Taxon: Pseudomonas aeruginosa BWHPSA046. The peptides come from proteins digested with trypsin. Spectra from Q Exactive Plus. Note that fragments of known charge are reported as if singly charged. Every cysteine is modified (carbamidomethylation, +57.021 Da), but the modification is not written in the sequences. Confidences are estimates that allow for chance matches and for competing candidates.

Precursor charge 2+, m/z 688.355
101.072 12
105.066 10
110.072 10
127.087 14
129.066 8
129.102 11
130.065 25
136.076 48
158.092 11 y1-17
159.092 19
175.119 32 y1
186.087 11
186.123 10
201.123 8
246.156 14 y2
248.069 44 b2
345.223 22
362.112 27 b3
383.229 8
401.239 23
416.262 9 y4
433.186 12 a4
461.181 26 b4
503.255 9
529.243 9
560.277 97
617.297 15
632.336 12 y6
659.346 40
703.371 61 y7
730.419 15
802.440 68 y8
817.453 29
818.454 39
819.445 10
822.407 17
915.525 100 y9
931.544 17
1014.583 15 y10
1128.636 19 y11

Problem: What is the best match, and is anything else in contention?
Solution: SCNVLVATDVAAR (confidence 0.99)